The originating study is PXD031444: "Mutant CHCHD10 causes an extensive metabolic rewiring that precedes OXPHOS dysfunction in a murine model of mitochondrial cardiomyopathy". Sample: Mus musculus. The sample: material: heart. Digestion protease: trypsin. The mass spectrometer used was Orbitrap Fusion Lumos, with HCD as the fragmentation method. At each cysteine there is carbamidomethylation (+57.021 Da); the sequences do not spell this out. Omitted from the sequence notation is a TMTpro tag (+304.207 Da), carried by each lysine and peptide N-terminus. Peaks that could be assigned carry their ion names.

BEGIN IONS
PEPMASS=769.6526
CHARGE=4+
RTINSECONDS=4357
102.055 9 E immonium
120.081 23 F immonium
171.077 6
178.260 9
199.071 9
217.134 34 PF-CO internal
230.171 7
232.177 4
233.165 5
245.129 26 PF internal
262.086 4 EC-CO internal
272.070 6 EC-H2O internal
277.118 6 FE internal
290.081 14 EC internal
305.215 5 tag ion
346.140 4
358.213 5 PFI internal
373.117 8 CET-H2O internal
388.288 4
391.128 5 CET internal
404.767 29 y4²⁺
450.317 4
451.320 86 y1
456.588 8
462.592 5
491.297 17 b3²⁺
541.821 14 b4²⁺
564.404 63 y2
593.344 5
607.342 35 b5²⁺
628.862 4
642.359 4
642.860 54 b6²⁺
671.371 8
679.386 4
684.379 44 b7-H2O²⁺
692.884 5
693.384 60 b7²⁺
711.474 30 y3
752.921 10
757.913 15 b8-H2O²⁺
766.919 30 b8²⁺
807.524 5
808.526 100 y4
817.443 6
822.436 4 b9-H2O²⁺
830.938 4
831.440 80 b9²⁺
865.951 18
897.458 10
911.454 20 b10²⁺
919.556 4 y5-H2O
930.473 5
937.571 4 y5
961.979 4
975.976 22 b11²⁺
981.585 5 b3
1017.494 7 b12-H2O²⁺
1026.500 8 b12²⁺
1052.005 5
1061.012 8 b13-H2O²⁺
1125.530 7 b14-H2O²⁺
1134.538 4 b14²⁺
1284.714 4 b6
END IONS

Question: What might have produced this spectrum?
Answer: EKDTMATFECETSEPFIK
Probability: 0.98

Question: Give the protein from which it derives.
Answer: Titin (Ttn, A2ASS6), residues 2193 to 2210.